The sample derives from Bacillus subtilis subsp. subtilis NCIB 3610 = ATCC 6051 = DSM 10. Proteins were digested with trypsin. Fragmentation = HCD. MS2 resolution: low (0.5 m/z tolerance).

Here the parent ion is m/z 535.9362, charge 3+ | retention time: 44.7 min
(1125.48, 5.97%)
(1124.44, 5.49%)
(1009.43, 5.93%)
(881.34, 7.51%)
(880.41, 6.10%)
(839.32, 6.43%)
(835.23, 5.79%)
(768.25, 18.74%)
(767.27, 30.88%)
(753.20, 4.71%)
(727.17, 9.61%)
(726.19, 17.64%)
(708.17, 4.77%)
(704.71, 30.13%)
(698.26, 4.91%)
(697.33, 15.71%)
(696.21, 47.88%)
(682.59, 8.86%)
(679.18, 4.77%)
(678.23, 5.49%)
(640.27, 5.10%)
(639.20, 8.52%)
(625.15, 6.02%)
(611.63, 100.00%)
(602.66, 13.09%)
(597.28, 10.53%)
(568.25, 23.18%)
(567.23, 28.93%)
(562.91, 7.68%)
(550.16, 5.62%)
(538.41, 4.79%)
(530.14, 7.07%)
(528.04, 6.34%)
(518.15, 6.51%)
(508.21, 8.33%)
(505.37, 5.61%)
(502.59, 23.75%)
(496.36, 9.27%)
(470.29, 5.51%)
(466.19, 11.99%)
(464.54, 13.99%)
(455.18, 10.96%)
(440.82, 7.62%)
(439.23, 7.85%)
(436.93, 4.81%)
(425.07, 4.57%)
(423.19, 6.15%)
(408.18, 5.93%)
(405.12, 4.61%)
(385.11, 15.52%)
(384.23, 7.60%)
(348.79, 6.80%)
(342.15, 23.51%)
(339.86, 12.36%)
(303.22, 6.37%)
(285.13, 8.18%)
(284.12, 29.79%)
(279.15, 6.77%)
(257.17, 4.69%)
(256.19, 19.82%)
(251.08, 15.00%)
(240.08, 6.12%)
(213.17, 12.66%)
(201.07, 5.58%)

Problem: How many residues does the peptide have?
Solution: Its length is 13 residues.

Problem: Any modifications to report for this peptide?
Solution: No.

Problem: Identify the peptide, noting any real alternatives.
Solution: TPWPDELAETYRK 99%

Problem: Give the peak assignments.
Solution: 303.22 -> y_2 | 466.19 -> y_3 | 567.23 -> y_4 | 284.12 -> y_4²⁺ | 696.21 -> y_5 | 348.79 -> y_5²⁺ | 767.27 -> y_6 | 384.23 -> y_6²⁺ | 880.41 -> y_7 | 440.82 -> y_7²⁺ | 1009.43 -> y_8 | 505.37 -> y_8²⁺ | 1124.44 -> y_9 | 562.91 -> y_9²⁺ | 611.63 -> y_10²⁺ | 704.71 -> y_11²⁺ | 385.11 -> b_3 | 597.28 -> b_5 | 726.19 -> b_6 | 839.32 -> b_7 | 678.23 -> y_5-H2O | 708.17 -> b_6-H2O | 496.36 -> y_8-H2O²⁺ or y_12-H2O³⁺ | 697.33 -> y_5 isotope | 727.17 -> b_6 isotope | 768.25 -> y_6 isotope

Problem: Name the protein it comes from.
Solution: 2,3-dihydroxybenzoate-AMP ligase (dhbE, P40871), residues 6 to 18.

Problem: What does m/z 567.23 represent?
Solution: Peak at m/z 567.23, assigned y_4: the last 4 residues (TYRK), charge 1+.

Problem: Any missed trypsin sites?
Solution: 1 found, after R12.